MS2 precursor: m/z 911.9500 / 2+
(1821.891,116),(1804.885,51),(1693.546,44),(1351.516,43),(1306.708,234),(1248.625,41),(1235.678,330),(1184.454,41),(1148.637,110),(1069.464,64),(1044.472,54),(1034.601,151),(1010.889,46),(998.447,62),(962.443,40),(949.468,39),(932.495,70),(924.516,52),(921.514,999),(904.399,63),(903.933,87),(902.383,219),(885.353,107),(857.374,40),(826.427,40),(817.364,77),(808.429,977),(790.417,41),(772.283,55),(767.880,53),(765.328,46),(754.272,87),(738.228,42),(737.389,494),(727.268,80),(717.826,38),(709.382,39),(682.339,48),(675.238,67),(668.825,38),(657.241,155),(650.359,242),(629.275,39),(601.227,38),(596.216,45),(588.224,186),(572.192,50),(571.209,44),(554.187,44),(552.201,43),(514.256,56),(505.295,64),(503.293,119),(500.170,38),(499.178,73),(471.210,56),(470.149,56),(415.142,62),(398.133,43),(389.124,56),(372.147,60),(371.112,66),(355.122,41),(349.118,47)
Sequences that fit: {"GDTDQASNILASFGLSAR": 0.99}
Modifications: none
Chemical formula: C76H123N23O29
Calculated mass: 1821.8857 Da
Mass error: -0.1 ppm
Backbone bonds with an ion: 9 of 17
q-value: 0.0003
Residues whose order the peaks leave open: G1-Q5, G14-R18
Peak labels:
503.293 → y(5)
650.359 → y(6)
737.389 → y(7)
808.429 → y(8)
921.514 → y(9)
1034.601 → y(10)
1148.637 → y(11)
1235.678 → y(12)
1306.708 → y(13)
588.224 → b(6)
902.383 → b(9)
790.417 → y(8)-H2O
499.178 → b(5)-H2O
657.241 → b(7)-H2O
885.353 → b(9)-NH3
998.447 → b(10)-NH3

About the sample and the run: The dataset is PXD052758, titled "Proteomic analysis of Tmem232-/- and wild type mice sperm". Origin (species): Mus musculus. The study asks how loss of the transmembrane protein TMEM232 causes immotile, malformed sperm and male infertility in mice. Sperm from caudal epididymides of three Tmem232 knockout and three wild-type adult mice were compared by TMT-labelled quantitative proteomics. Sample details: material: sperm from caudal epididymis; time: 8 weeks old; multiplexed genotypes: Tmem232 knockout and wild type. Cleaved with trypsin. The spectra were recorded on timsTOF Pro. Processing: isotope clusters collapsed and converted to charge 1; other peaks left as measured.